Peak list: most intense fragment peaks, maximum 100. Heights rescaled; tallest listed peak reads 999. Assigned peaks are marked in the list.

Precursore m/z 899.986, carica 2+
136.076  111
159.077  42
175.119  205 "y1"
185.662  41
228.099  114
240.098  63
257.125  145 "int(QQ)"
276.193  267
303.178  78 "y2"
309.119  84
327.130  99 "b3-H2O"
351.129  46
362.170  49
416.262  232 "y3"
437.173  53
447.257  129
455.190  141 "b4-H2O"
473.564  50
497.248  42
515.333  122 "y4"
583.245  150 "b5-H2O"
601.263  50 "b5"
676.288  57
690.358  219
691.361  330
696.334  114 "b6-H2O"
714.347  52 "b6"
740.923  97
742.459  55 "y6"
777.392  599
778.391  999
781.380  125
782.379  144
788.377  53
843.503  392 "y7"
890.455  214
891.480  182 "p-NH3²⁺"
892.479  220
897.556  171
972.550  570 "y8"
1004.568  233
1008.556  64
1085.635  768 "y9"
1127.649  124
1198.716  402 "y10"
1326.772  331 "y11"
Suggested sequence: ESQQQLLETNLVLQR
ID confidence: almost certain
Alternatives: none close
Modified residues: none
Formula: C76H131N23O27
Calculated monoisotopic mass: 1797.9585 Da
Backbone bonds with an ion: 10 of 14
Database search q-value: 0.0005
Neutral mass: 1797.957 Da
Residues whose order the peaks leave open: E1-Q4, N10-L11

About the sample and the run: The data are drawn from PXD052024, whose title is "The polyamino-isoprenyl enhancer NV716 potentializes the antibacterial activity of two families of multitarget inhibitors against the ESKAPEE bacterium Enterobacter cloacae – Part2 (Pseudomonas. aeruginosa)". This one is from Pseudomonas aeruginosa BWHPSA046. Conditions of this sample: strain: PAO1; material: total cell lysate; extract: streptavidin enrichment of desthiobiotin-clicked proteins. Proteins were proteolysed with trypsin. Measured on Q Exactive Plus. Where isotope peaks gave a fragment's charge, it was converted to its singly charged m/z.